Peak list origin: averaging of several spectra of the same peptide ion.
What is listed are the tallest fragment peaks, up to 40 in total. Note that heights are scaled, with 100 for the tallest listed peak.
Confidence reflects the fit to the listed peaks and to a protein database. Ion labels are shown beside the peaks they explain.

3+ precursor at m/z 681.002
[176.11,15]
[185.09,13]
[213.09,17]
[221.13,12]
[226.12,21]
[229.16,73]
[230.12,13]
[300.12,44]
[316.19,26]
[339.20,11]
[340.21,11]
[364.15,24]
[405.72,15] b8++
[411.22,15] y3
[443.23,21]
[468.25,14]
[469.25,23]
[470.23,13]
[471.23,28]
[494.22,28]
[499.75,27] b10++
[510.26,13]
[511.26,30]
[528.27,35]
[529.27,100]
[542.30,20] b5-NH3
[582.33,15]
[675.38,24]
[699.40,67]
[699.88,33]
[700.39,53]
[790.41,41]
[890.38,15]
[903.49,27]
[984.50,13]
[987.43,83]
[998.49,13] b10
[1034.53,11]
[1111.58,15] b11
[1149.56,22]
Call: KISVMGHGMGIPSC[+31.9898]SIYTK
Confidence: 90%
Mods: dioxidation on C14; Theoretical neutral mass: 2039.9842 Da; Intensity explained: 10%; Source protein: Purine nucleoside phosphorylase DeoD-type (deoD, P0ABP8); Protein positions: 57-75; Taxon: Escherichia coli; Order not shown by the fragments: K1-G8, M9-G10, P12-I16, Y17-K19

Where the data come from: Biological source: Escherichia coli. Note that fragmentation was by HCD.